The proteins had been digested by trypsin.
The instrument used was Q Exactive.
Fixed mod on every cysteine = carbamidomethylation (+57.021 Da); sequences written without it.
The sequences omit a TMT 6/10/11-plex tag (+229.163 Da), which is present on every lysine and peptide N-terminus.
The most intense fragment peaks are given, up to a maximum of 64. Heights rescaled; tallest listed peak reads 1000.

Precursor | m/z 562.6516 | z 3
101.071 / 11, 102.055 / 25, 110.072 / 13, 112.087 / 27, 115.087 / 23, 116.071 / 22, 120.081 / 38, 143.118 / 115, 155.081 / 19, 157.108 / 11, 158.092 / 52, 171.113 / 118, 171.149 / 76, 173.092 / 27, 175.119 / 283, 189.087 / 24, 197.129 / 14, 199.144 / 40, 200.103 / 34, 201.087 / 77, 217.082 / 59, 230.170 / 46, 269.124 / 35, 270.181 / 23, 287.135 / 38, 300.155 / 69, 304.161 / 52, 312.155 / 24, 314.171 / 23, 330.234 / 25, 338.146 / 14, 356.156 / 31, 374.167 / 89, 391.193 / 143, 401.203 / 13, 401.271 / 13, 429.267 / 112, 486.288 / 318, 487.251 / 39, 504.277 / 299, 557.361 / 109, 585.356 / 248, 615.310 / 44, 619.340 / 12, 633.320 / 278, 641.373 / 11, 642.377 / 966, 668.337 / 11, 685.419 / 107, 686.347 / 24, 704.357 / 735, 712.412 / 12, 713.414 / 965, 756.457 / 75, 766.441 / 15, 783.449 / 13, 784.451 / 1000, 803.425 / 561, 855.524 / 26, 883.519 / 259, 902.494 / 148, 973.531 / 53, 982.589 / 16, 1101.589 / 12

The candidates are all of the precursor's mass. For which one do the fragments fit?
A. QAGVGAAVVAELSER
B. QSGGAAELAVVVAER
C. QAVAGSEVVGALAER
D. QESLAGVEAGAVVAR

A, i.e. QAGVGAAVVAELSER. The b and y ion matches total 18 for A, 2 for B, 3 for C and 1 for D.

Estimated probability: 0.99
Peaks accounted for: Q immonium (101.071), E immonium (102.055), R-NH3 immonium (112.087), internal AV-CO (143.118), y1-H2O (157.108), y1-NH3 (158.092), internal AV (171.113), internal VV-CO (171.149), internal AE-CO (173.092), y1 (175.119), internal SE-CO (189.087), internal VV (199.144), internal GAA (200.103), internal AE (201.087), internal SE (217.082), intact tag (230.170), internal AVV (270.181), y2-NH3 (287.135), internal VAE (300.155), y2 (304.161), internal AEL (314.171), a1 (330.234), y3-NH3 (374.167), y3 (391.193), internal AELS (401.203), a2 (401.271), b2 (429.267), b3 (486.288), y4-NH3 (487.251), y4 (504.277), a4 (557.361), b4 (585.356), y5-H2O (615.310), y5 (633.320), b5 (642.377), a6 (685.419), y6-H2O (686.347), y6 (704.357), b6 (713.414), a7 (756.457), b7-H2O (766.441), b7 (784.451), y7 (803.425), a8 (855.524), b8 (883.519), y8 (902.494), y9 (973.531), b9 (982.589), y11 (1101.589)